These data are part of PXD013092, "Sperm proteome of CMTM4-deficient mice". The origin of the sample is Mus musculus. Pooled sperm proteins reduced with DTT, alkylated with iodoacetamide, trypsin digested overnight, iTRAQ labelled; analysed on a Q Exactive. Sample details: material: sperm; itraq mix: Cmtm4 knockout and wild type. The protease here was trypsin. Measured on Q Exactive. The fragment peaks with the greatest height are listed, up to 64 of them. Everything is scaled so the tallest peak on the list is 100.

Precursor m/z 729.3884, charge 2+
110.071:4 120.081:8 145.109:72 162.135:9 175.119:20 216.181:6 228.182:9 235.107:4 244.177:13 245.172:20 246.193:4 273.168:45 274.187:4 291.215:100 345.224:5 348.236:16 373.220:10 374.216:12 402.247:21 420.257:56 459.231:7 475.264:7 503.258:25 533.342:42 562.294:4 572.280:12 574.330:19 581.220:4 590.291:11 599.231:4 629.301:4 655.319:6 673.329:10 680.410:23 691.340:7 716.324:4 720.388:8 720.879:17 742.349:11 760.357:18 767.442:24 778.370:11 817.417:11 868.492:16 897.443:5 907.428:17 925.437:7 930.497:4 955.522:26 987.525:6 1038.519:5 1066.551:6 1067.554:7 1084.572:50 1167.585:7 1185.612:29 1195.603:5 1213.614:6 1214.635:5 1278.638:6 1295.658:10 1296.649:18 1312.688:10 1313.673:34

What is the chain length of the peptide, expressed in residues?
10 residues.

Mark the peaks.
291.215 = y1+, 145.109 = tag ion, 420.257 = y2+, 1084.572 = y8+, 273.168 = b1+, 533.342 = y3+, 1185.612 = y9+, 955.522 = y7+, 503.258 = b3+, 767.442 = y5+, 680.410 = y4+, 402.247 = y2-H2O+, 245.172 = a1+, 760.357 = b6-H2O+, 720.879 = parent-NH3++, 907.428 = b7-H2O+, 868.492 = y6+, 374.216 = b2+, 572.280 = b4-H2O+, 590.291 = b4+, 778.370 = b6+, 673.329 = b5-H2O+, 120.081 = F immonium, 720.388 = parent-H2O++, 475.264 = a3+, 1067.554 = y8-H2O+ 13C, 691.340 = b5+, 925.437 = b7+, 1066.551 = y8-H2O+, 897.443 = a7+, 1038.519 = b8+, 274.187 = y1-NH3+, 235.107 = int(SF), 562.294 = a4+

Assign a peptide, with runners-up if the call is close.
(itraq4)-QTESTSFLEK(itraq4) (confident, 99%)

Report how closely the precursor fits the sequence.
By calculation the m/z is 729.3899, which means an error of -2.1 ppm.

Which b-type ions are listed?
b1, b2, b3, b4, b5, b6, b7 and b8.

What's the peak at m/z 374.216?
The m/z 374.216 peak is b2+, meaning the first 2 residues (QT), charge 1+.